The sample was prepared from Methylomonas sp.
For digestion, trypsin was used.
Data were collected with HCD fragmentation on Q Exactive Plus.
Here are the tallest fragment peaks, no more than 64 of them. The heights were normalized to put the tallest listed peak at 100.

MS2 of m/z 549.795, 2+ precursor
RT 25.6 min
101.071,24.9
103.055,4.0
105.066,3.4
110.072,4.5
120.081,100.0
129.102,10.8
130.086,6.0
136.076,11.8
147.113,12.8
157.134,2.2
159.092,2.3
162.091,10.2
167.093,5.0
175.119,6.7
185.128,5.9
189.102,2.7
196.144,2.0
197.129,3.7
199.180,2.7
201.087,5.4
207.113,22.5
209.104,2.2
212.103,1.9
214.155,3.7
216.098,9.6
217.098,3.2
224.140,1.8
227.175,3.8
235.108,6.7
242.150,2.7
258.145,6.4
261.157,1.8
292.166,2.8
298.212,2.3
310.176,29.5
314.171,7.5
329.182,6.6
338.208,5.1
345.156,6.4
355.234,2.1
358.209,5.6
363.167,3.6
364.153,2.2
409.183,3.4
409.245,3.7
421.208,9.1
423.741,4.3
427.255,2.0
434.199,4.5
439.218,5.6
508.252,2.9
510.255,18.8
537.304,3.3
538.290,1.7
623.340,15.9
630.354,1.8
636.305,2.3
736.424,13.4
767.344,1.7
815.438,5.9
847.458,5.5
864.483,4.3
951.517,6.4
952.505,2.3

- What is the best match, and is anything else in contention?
  FSQLLAEYK
Confidence: 99%

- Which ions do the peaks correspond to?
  [(101.071, "Q immonium"), (120.081, "F immonium"), (129.102, "y1-H2O+"), (130.086, "y1-NH3+"), (136.076, "Y immonium"), (147.113, "y1+"), (157.134, "LA-CO internal"), (185.128, "LA internal"), (199.180, "LL-CO internal"), (201.087, "AE internal"), (207.113, "a2+"), (214.155, "QL-CO internal"), (216.098, "SQ internal"), (217.098, "b2-H2O+"), (227.175, "LL internal"), (235.108, "b2+"), (242.150, "QL internal"), (292.166, "y2-H2O+"), (298.212, "LLA internal"), (310.176, "y2+"), (314.171, "LAE internal"), (329.182, "SQL internal"), (345.156, "b3-H2O+"), (355.234, "QLL internal"), (363.167, "b3+"), (364.153, "AEY internal"), (421.208, "y3-H2O+"), (423.741, "y7-H2O++"), (427.255, "LLAE internal"), (439.218, "y3+"), (510.255, "y4+"), (623.340, "y5+"), (736.424, "y6+"), (847.458, "y7-NH3+"), (864.483, "y7+"), (951.517, "y8+")]

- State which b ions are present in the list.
  b2 and b3.